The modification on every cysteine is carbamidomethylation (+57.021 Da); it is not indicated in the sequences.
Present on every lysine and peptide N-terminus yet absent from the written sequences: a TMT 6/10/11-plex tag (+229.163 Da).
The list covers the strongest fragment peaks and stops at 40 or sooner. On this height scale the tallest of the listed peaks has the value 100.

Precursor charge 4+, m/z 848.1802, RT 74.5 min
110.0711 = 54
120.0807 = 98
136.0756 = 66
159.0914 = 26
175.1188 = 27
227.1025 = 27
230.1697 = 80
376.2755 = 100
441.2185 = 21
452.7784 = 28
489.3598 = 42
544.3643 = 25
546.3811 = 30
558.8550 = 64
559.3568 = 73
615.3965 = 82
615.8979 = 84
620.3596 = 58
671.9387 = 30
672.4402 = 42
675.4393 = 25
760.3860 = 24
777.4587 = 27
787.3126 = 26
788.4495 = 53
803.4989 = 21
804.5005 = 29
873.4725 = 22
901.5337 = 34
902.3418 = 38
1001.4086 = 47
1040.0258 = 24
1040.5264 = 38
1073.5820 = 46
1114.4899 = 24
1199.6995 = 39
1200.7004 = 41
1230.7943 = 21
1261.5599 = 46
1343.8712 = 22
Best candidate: DVCGVLFQYPDTEGKVEDFTELVDR
Certainty: possible
Not ruled out: none close
Precursor neutral mass: 3388.692 Da
What each peak is: 120.0807 = immonium F; 230.1697 = whole tag; 136.0756 = immonium Y; 1040.5264 = y16++ iso1; 175.1188 = y1; 760.3860 = b5; 1040.0258 = y16++; 873.4725 = b6

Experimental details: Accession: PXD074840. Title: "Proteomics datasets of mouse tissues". The biological material was derived from Mus musculus. Tissue-resolved proteome and N-glycoproteome atlas of adult male and female C57BL/6N mice across many tissues. Each tissue was analysed as a TMT 11-plex set of five males and five females plus a pooled reference. Proteins were digested with trypsin. MS2 spectra: HCD, acquired on Orbitrap Exploris 240.